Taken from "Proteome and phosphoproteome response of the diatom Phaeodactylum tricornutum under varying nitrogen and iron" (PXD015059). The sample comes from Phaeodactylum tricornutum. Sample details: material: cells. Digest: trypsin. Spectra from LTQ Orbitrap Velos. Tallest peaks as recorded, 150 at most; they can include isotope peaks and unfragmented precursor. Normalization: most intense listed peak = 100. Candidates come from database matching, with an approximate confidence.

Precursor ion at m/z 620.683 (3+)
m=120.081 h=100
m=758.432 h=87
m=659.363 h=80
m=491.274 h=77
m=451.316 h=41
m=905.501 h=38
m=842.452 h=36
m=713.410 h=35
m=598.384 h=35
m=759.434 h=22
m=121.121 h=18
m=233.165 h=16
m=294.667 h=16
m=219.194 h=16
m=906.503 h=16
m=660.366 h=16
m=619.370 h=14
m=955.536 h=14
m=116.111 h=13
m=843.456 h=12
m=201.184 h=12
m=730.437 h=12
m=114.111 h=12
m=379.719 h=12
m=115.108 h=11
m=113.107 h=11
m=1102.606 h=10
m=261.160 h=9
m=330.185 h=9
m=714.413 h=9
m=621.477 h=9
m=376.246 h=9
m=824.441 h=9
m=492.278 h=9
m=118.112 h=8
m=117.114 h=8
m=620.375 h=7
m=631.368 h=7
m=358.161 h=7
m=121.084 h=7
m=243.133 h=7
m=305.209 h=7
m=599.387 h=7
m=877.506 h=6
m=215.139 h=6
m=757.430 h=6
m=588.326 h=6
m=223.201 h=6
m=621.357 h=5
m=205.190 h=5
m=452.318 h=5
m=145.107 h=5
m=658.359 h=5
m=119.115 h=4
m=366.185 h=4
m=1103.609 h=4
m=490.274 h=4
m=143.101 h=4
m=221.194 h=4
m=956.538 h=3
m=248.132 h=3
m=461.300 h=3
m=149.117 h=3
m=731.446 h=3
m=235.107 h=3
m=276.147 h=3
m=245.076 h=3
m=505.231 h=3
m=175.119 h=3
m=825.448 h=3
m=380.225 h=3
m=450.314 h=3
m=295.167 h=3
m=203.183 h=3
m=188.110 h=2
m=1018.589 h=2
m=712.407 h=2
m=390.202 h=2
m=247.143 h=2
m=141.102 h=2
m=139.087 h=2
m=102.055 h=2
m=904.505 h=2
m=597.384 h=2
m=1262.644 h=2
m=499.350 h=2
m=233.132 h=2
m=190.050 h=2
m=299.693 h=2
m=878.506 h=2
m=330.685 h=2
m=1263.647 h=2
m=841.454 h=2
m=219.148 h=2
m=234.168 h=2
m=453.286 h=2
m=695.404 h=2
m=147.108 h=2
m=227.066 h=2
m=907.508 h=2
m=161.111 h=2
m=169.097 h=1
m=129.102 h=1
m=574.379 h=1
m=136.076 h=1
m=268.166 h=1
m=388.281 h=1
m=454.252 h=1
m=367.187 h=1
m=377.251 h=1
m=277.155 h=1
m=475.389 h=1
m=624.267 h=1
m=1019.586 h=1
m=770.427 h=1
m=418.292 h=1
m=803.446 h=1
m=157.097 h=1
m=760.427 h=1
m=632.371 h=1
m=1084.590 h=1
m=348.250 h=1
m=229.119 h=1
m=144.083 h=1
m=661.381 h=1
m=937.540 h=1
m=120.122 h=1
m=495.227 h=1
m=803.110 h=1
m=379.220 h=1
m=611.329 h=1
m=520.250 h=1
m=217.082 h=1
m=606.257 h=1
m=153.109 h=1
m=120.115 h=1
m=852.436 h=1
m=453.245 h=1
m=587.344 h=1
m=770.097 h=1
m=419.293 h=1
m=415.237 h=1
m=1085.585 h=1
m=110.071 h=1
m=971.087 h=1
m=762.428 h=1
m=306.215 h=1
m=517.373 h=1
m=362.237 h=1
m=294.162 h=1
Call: [iTRAQ8plex]-ADPAVFLEDFK[iTRAQ8plex]
Estimated probability: 0.99
Chemical formula: C73[13C]14H134N18[15N]2O24 | Monoisotopic mass: 1859.0290 Da | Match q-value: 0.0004 | Protein match: Uncharacterized protein (PTTT1_LOCUS40719, A0A8J9SDX5) | Residues: 217-227 | Order not shown by the fragments: none
Annotation:
* 102.055 = imm(E)
* 113.107 = reporter ion
* 114.111 = reporter ion
* 115.108 = reporter ion
* 116.111 = reporter ion
* 117.114 = reporter ion
* 118.112 = reporter ion
* 119.115 = reporter ion
* 120.115 = reporter ion
* 120.122 = reporter ion
* 121.121 = reporter ion
* 141.102 = int. PA-CO
* 169.097 = int. PA
* 215.139 = int. LE-CO
* 217.082 = int. ED-CO
* 219.148 = int. VF-CO
* 227.066 = int. ED-H2O
* 233.165 = int. FL-CO
* 234.168 = int. FL-CO isotope
* 243.133 = int. LE
* 245.076 = int. ED
* 247.143 = int. VF
* 261.160 = int. FL
* 268.166 = int. PAV
* 299.693 = y2²⁺
* 305.209 = intact tag
* 306.215 = intact tag isotope
* 348.250 = a1
* 358.161 = int. LED
* 376.246 = b1
* 377.251 = b1 isotope
* 390.202 = int. FLE
* 451.316 = y1
* 452.318 = y1 isotope
* 491.274 = b2
* 492.278 = b2 isotope
* 588.326 = b3
* 598.384 = y2
* 599.387 = y2 isotope
* 631.368 = a4
* 632.371 = a4 isotope
* 659.363 = b4
* 660.366 = b4 isotope
* 695.404 = y3-H2O
* 713.410 = y3
* 714.413 = y3 isotope
* 730.437 = a5
* 731.446 = a5 isotope
* 758.432 = b5
* 759.434 = b5 isotope
* 824.441 = y4-H2O
* 825.448 = y4-H2O isotope
* 842.452 = y4
* 843.456 = y4 isotope
* 877.506 = a6
* 878.506 = a6 isotope
* 905.501 = b6
* 906.503 = b6 isotope
* 907.508 = b6 2nd isotope
* 955.536 = y5
* 956.538 = y5 isotope
* 1018.589 = b7
* 1019.586 = b7 isotope
* 1084.590 = y6-H2O
* 1085.585 = y6-H2O isotope
* 1102.606 = y6
* 1103.609 = y6 isotope
* 1262.644 = b9
* 1263.647 = b9 isotope